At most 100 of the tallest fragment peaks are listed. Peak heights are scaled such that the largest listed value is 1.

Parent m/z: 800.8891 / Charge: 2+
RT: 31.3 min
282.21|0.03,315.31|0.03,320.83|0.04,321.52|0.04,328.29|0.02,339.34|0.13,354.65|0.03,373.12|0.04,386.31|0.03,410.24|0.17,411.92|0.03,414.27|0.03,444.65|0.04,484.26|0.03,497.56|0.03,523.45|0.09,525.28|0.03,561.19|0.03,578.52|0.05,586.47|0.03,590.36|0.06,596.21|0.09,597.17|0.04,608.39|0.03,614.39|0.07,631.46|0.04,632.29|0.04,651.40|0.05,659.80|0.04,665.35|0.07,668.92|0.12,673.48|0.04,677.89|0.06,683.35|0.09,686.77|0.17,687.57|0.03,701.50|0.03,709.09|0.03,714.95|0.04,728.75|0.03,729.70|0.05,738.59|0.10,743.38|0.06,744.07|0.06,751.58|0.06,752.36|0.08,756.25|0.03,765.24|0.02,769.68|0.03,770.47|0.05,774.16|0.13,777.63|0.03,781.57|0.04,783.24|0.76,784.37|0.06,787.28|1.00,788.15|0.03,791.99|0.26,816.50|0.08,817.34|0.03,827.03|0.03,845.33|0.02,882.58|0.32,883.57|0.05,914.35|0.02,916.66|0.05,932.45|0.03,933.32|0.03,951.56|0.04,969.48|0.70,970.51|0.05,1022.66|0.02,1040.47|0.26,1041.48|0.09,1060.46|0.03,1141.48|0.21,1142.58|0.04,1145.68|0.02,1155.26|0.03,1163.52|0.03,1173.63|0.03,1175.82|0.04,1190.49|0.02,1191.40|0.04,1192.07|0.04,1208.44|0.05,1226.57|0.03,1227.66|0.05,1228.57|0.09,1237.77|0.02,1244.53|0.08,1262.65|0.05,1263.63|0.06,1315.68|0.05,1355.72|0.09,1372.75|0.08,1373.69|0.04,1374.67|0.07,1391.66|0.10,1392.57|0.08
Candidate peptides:
* VEGSSTASSGSQLAEGK[+6.0201] (0.99)
PTMs: a heavy SILAC label on K17
Error: -2.9 ppm
Intensity explained: 45%
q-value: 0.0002
Source protein: Constitutive coactivator of PPAR-gamma-like protein 1 (FAM120A, Q6A0A9)
Organism: Mus musculus
Measured neutral mass: 1599.764 Da
Annotation:
* 339.34 = y3
* 373.12 = b4
* 410.24 = y4
* 523.45 = y5
* 561.19 = b6
* 614.39 = b7-18
* 632.29 = b7
* 651.40 = y6
* 686.77 = y15^2
* 738.59 = y7
* 791.99 = precursor-18^2
* 845.33 = b10-18
* 882.58 = y9
* 883.57 = y9 M+1
* 932.45 = b11-18
* 951.56 = y10-18
* 969.48 = y10
* 970.51 = y10 M+1
* 1040.47 = y11
* 1041.48 = y11 M+1
* 1060.46 = b12-18
* 1141.48 = y12
* 1142.58 = y12 M+1
* 1173.63 = b13-18
* 1228.57 = y13
* 1244.53 = b14-18
* 1262.65 = b14
* 1315.68 = y14
* 1355.72 = y15-17
* 1372.75 = y15
* 1374.67 = b15-17
* 1391.66 = b15
* 1392.57 = b15 M+1

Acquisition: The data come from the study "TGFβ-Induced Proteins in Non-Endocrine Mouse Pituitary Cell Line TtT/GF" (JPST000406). The material is from Mus musculus. Conditions of this sample: strain: TtT/GF; material: cultured cells; silac mix: vehicle (light) and TGFβ (heavy); fraction: fraction 3. The enzyme used for digestion was trypsin. Mass spectrometer used: LTQ Orbitrap. Fragment masses are of low resolution, good to about 0.5 m/z.